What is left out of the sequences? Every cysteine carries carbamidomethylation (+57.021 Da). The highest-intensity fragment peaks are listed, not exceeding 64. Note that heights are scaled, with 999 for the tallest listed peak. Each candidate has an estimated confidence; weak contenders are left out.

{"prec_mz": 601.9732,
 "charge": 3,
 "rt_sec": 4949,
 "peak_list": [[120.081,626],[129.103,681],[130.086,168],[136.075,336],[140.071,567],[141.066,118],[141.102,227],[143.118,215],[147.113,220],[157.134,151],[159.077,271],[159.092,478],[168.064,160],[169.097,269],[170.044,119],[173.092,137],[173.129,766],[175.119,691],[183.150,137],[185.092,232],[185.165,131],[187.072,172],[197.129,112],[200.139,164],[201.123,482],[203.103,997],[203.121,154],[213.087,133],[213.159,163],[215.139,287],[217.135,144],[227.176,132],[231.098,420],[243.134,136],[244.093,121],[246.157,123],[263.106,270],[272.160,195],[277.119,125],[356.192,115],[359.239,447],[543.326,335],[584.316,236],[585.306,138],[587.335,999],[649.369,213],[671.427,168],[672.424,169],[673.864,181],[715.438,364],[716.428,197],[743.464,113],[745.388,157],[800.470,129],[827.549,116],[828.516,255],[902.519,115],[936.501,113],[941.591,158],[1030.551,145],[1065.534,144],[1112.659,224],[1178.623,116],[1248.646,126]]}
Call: TEGSMDAGNLIKPMLAR
Confidence: more likely than not
Close rivals: TEGSMDAGNLLKPMLAR (less likely)
These differ only by I and L, which have the same mass.
Labelled peaks (top candidate): 175.119 (y1) | 203.103 (a2) | 213.087 (b2-H2O) | 231.098 (b2) | 244.093 (int(DAG)) | 246.157 (y2) | 356.192 (int(AGNL)) | 359.239 (y3) | 587.335 (y5) | 715.438 (y6) | 828.516 (y7) | 941.591 (y8) | 1112.659 (y10)

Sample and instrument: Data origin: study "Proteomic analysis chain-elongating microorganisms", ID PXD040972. Experimental condition: organism: Clostridium kluyveri-dominated enrichment culture; material: cell pellet; medium: mineral medium. Peptides were generated by digestion with trypsin. Instrument: Q Exactive (fragmentation by HCD).